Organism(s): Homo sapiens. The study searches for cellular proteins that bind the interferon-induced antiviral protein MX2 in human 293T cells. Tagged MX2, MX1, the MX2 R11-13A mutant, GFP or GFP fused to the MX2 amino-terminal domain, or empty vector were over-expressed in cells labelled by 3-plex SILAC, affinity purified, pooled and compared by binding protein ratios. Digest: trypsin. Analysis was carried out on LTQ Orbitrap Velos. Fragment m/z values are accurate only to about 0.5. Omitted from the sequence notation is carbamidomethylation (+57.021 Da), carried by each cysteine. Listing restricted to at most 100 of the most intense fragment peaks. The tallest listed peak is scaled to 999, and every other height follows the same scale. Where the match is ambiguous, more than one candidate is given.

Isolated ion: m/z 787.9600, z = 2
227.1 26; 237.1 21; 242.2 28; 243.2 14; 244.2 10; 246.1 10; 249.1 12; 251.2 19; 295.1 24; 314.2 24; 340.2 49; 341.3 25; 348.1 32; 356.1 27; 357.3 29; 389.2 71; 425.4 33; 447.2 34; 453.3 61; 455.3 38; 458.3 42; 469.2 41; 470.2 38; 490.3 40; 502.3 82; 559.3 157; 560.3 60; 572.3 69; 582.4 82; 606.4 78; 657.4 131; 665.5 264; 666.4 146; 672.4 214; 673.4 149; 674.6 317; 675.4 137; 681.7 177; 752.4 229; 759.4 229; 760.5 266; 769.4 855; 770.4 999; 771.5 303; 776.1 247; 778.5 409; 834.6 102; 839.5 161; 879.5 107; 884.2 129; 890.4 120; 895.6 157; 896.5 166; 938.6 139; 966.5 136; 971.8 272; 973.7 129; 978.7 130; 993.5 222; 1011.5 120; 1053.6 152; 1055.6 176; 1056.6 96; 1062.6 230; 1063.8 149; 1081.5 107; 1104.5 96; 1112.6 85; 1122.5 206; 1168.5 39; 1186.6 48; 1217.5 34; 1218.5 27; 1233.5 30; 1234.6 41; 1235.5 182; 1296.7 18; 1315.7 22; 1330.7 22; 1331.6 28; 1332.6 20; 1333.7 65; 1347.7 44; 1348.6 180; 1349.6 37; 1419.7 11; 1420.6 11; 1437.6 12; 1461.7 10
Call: LIILENTIYLFSK(+8) - fairly confident
Calculated mass: 1573.9211 Da
Matched intensity: 37%
Bond coverage: 10 of 12
Taxon: Homo sapiens
What each peak is:
| m/z | ion |
|---|---|
| 242.2 | y2 +SK(+8) |
| 389.2 | y3 +F |
| 502.3 | y4 +L |
| 665.5 | y5 +Y |
| 778.5 | y6 +I |
| 879.5 | y7 +T |
| 993.5 | y8 +N |
| 1122.5 | y9 +E |
| 1235.5 | y10 +L |
| 1348.6 | y11 +I |
| 674.6 | y11^2 |
| 227.1 | b2 +LI |
| 340.2 | b3 +I |
| 453.3 | b4 +L |
| 582.4 | b5 +E |
| 1186.6 | b10 |
| 1333.7 | b11 +F |
| 1104.5 | y9-18 |
| 1217.5 | y10-18 |
| 1330.7 | y11-18 |
| 1331.6 | y11-17 |
| 1055.6 | b9-18 |
| 1168.5 | b10-18 |
| 1315.7 | b11-18 |
| 425.4 | a4 |
| 769.4 | a7 |
| 666.4 | y5 iso1 |
| 1332.6 | y11-17 iso1 |
| 1349.6 | y11 iso1 |